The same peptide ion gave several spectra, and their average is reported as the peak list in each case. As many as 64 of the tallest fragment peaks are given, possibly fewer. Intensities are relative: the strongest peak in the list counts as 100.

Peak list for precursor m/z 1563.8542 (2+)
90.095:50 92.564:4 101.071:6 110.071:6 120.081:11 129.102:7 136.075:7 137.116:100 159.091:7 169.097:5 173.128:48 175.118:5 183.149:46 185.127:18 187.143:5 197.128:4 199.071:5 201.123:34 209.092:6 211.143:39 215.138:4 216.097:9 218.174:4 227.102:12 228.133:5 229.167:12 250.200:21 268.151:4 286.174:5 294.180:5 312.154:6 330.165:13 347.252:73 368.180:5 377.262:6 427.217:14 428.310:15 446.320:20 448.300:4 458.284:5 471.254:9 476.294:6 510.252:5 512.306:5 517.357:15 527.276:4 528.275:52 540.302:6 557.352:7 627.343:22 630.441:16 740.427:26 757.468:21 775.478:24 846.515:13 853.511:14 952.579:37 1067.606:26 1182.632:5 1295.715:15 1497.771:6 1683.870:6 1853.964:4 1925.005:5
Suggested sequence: SIEPLK(+8.01)VALQDAGLSVSDIDDVILVGGQTR(+10.01)
P(correct): 0.99
Competing matches: none
PTMs: a heavy SILAC label on K6 and a heavy SILAC label on R30 | Theoretical neutral mass: 3125.6939 Da | Cleavages seen: 21 of 29 | From protein: Chaperone protein DnaK (dnaK, P0A6Y8) | Order not fixed by the main ion series: S1-I2, K6-V7, L9-D11, G13-L14, S15-V16, S17-D18, G27-Q28
Annotated peaks: 101.071: imm Q | 173.128: a2 | 183.149: internal PL-CO | 185.127: y1 | 201.123: b2 | 209.092: internal EP-H2O | 211.143: internal PL | 227.102: internal EP | 250.200: internal LK(+8.01) | 286.174: y2 | 312.154: b3-H2O | 330.165: b3 | 347.252: internal PLK(+8.01) | 427.217: b4 | 446.320: internal PLK(+8.01)V | 471.254: y4 | 476.294: internal EPLK(+8.01) | 512.306: a5 | 517.357: internal PLK(+8.01)VA | 528.275: y5 | 540.302: b5 | 627.343: y6 | 630.441: internal PLK(+8.01)VAL | 740.427: y7 | 757.468: b7-H2O | 775.478: b7 | 846.515: b8 | 853.511: y8 | 952.579: y9 | 1067.606: y10 | 1182.632: y11 | 1295.715: y12 | 1497.771: y14 | 1683.870: y16 | 1853.964: y18 | 1925.005: y19

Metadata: Sample from Escherichia coli. The peptide ions were fragmented by HCD.